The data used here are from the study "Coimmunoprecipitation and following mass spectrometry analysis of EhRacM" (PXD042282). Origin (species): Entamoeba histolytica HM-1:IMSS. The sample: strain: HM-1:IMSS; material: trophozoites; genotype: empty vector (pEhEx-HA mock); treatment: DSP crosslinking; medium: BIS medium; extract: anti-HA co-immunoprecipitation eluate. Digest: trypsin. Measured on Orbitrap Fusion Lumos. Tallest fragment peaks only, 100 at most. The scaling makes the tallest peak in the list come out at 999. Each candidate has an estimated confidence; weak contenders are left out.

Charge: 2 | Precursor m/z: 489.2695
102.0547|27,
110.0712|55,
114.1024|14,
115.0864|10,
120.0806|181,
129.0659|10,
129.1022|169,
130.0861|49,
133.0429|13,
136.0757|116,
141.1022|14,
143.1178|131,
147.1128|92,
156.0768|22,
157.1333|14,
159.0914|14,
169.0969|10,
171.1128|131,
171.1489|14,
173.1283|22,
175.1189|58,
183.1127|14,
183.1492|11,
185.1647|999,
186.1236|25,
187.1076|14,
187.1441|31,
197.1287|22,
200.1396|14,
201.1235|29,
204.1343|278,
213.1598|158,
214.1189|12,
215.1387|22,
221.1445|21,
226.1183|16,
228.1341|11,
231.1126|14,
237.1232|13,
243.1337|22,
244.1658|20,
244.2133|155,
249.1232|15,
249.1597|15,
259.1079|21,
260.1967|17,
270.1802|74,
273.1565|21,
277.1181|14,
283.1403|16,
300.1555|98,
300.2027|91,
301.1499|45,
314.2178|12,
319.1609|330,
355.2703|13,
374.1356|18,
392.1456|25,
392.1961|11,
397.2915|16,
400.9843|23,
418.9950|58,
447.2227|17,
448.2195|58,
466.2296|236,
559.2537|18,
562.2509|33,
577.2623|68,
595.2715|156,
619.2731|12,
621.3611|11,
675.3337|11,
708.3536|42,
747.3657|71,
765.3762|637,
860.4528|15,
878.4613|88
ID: VIGIEFN[Deamidated]GK
Certainty: 0.99
Could also be: n/a
Modified residues: deamidation on N7 | Chemical formula: C45H72N10O14 | Theoretical neutral mass: 976.5229 Da | Mass error: +1.5 ppm | Matched intensity: 79% | Bond coverage: 8 of 8 | Protein: H(+)-transporting two-sector ATPase (EHI_043010, A0A8U0WNY3) | Location: 183-191 | Residues the ladder does not order: none
Fragment assignments:
m/z 185.1647: a_2+
m/z 765.3762: y_7+
m/z 319.1609: y_3+
m/z 204.1343: y_2+
m/z 466.2296: y_4+
m/z 120.0806: immonium F
m/z 129.1022: y_1-H2O+
m/z 213.1598: b_2+
m/z 595.2715: y_5+
m/z 171.1128: internal-IG
m/z 143.1178: internal-IG-CO
m/z 300.1555: internal-GIE
m/z 147.1128: y_1+
m/z 878.4613: y_8+
m/z 270.1802: b_3+
m/z 747.3657: y_7-H2O+
m/z 577.2623: y_5-H2O+
m/z 448.2195: y_4-H2O+
m/z 130.0861: y_1-NH3+
m/z 301.1499: y_3-H2O+
m/z 708.3536: y_6+
m/z 102.0547: immonium E
m/z 392.1456: internal-EFN[Deamidated]
m/z 186.1236: y_2-H2O+
m/z 215.1387: internal-IE-CO
m/z 243.1337: internal-IE
m/z 259.1079: internal-EF-H2O
m/z 374.1356: internal-EFN[Deamidated]-H2O
m/z 447.2227: internal-GIEF
m/z 860.4528: y_8-H2O+
m/z 249.1232: internal-EF-CO
m/z 187.1076: y_2-NH3+
m/z 277.1181: internal-EF